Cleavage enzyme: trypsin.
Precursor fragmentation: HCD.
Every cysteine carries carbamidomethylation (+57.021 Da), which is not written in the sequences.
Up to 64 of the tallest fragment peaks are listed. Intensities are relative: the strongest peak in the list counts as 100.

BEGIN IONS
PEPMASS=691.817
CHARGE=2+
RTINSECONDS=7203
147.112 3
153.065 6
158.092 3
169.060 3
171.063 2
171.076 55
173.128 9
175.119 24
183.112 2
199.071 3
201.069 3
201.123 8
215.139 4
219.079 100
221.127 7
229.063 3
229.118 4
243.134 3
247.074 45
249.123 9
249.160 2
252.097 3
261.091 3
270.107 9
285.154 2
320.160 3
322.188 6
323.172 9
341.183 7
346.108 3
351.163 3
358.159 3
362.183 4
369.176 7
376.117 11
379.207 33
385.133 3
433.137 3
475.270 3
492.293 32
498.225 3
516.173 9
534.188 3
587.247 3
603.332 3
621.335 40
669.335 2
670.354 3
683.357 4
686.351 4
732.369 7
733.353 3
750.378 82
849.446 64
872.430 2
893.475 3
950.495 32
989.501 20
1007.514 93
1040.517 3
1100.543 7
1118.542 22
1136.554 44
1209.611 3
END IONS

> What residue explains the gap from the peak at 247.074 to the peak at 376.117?
Spacing 129.043 -> glutamate (E), residue mass 129.043.

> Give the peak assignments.
175.119 (y1); 322.188 (y2); 379.207 (y3); 492.293 (y4); 621.335 (y5); 750.378 (y6); 849.446 (y7); 950.495 (y8); 1007.514 (y9); 1136.554 (y10); 247.074 (b2); 376.117 (b3); 433.137 (b4); 534.188 (b5); 158.092 (y1-NH3); 362.183 (y3-NH3); 475.270 (y4-NH3); 732.369 (y6-H2O); 733.353 (y6-NH3); 989.501 (y9-H2O); 1118.542 (y10-H2O); 229.063 (b2-H2O); 516.173 (b5-H2O); 219.079 (a2); 173.128 (internal TV-CO); 183.112 (internal TV-H2O); 201.123 (internal TV); 215.139 (internal EI-CO); 229.118 (internal VE); 243.134 (internal EI); 261.091 (internal ME); 358.159 (internal VEE)

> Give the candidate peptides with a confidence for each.
DMEGTVEEIGFR
Reliability: almost certain